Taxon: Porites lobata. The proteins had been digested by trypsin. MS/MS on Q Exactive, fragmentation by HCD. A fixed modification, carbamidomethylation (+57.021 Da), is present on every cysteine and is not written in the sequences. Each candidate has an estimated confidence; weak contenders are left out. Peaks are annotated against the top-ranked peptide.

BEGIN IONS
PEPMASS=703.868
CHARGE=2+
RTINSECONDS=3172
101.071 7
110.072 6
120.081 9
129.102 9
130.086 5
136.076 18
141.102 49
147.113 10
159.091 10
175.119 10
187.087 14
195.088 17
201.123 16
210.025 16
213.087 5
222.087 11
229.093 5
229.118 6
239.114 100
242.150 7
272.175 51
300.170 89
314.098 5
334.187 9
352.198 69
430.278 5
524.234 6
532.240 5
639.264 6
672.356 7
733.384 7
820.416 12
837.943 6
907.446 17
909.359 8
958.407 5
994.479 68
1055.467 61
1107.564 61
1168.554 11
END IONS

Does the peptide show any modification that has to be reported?
No, there is none to report.

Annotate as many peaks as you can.
159.091 imm. W
175.119 y1
272.175 a2
300.170 b2
430.278 y4
733.384 y7
820.416 y8
907.446 y9
994.479 y10
1107.564 y11

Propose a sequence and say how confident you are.
IWISSSSSEALAR
Assignment confidence: confident

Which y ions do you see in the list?
y1, y4, y7, y8, y9, y10 and y11.

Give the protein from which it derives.
Metallopeptidase M24 family protein (PLOB_00025689, A0ABN8NPJ9), residues 286 to 298.

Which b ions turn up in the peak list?
b2.

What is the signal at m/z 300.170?
m/z 300.170, ion b2, the first 2 residues (IW), charge 1+.